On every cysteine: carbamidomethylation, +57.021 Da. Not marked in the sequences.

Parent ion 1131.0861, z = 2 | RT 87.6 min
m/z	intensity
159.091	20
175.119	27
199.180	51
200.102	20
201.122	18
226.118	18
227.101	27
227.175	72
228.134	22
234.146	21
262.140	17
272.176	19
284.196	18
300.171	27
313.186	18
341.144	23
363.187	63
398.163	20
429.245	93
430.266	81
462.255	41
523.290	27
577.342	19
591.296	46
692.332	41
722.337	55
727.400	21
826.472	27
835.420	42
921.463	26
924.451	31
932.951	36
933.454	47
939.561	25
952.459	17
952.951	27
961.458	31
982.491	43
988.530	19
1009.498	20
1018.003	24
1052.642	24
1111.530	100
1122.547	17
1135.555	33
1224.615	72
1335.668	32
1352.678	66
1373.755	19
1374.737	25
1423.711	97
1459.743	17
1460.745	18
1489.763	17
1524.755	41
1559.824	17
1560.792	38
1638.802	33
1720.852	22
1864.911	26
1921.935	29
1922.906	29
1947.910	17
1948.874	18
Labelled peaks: 262.140 y2, 363.187 y3, 462.255 y4, 591.296 y5, 722.337 y6, 835.420 y7, 982.491 y8, 1111.530 y9, 1224.615 y10, 1352.678 y11, 1423.711 y12, 1524.755 y13, 1638.802 y14, 1864.911 y16, 932.951 y16^2+, 961.458 y17^2+, 1018.003 y18^2+, 227.175 b2, 952.459 y17-H2O^2+, 952.951 y17-NH3^2+, 1009.498 y18-NH3^2+, 199.180 a2, 200.102 AQ internal, 201.122 VT internal, 227.101 PE internal, 284.196 LLG internal, 313.186 AQI internal, 341.144 PEN internal, 933.454 y16^2+ isotope
Match: LLLGPENTAQIEFLMEVTDK [secure]
Modified residues: none
Chemical formula: C101H165N23O33S
Mass error: -3.7 ppm
Intensity explained: 55%
Taxon: Nasonia vitripennis
Neutral mass: 2260.158 Da
Order taken from the database: P5-E6, D19-K20

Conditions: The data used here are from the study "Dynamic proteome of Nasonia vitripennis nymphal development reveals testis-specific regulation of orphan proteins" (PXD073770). Sample organism: Nasonia vitripennis. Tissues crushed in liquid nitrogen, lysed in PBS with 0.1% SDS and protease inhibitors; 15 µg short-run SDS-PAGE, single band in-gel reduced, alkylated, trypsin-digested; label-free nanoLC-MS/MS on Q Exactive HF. Digestion: trypsin. The spectra were recorded on Q Exactive HF.